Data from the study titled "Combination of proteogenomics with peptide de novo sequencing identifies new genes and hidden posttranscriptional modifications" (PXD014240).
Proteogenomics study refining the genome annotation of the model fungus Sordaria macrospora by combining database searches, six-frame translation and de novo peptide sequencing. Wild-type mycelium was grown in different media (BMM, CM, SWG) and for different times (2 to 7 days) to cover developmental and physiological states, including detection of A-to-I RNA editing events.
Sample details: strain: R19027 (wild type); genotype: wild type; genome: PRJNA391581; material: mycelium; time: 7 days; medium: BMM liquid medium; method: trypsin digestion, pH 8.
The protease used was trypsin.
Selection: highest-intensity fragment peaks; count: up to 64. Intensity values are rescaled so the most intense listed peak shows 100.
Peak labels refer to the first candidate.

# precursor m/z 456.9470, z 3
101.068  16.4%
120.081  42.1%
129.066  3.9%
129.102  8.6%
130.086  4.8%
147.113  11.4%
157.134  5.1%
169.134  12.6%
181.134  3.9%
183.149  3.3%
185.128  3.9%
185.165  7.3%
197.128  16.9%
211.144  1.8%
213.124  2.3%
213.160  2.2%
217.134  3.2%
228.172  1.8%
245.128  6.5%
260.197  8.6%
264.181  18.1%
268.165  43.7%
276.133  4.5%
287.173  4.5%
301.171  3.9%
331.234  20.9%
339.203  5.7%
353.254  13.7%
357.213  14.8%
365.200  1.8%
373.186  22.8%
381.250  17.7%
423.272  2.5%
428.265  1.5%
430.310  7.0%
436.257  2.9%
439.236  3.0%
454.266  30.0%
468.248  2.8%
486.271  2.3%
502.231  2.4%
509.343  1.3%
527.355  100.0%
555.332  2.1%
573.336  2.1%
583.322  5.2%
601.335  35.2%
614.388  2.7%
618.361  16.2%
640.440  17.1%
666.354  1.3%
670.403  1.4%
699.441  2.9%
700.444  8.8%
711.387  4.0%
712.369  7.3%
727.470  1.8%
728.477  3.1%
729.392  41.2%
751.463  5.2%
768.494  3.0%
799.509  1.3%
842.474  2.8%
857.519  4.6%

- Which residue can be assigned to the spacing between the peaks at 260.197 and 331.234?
  The match is alanine (A): gap 71.037, residue mass 71.037.

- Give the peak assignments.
  y1 +K 147.113, y2 +I 260.197, y3 +A 331.234, y5 +PV 527.355, y5^2 264.181, y6 +I 640.440, y7 +Q 768.494, b2 +KV 228.172, b3 +E 357.213, b4 +P 454.266, b5 +F 601.335, b5^2 301.171, b6 +Q 729.392, b6^2 365.200, b7 +I 842.474, y1-H2O 129.102, y1-NH3 130.086, b2-NH3 211.144, b3-H2O 339.203, b4-H2O 436.257, b5-H2O 583.322, b6-H2O 711.387, b6-NH3 712.369, a5 573.336, internal AI-CO 157.134, internal PV-CO 169.134, internal AI 185.128, internal PV 197.128, internal PF-CO 217.134, internal PF 245.128, internal PVA 268.165, internal FQ 276.133, internal PFQ 373.186, internal IPVA 381.250, internal PFQI 486.271, internal EPFQ 502.231, imm F 120.081

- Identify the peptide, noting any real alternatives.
  1. KVEPFQIPVAIK 0.99

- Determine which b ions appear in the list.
  b2, b3, b4, b5, b6 and b7.

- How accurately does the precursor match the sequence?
  The theoretical m/z is 456.9465, which gives an error of +1.1 ppm.

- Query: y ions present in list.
  y1, y2, y3, y5, y6 and y7.

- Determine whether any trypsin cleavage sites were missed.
  The count is 1, after K1.